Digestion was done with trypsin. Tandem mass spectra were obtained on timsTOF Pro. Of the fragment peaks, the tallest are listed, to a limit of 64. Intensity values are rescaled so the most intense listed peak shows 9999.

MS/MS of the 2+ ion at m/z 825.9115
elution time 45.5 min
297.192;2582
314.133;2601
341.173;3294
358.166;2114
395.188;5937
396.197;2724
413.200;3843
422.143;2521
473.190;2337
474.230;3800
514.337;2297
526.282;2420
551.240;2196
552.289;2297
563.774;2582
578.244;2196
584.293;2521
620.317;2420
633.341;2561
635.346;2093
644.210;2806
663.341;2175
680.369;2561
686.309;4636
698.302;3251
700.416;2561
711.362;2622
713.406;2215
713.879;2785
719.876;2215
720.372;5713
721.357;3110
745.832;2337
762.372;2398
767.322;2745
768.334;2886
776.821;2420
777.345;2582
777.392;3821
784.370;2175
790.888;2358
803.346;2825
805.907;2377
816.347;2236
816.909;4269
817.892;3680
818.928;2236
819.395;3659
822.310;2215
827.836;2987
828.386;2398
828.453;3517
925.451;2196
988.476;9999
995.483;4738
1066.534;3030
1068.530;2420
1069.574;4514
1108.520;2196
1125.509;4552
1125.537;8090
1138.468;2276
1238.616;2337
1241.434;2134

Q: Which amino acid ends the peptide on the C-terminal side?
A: R, arginine.

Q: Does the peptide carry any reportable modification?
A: Yes, the peptide carries carbamidomethylation on C7.

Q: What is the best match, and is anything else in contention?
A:
#1 PDTVIHC[Carbamidomethyl]EGEPIKR 0.99

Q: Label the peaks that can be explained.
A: 828.453 y7, 988.476 y8, 1125.537 y9, 1238.616 y10, 719.876 y12++, 777.392 y13++, 314.133 b3, 413.200 b4, 526.282 b5, 663.341 b6, 1138.468 b10, 1108.520 y9-NH3, 711.362 y12-NH3++, 395.188 b4-H2O, 635.346 a6, 816.909 prec-H2O++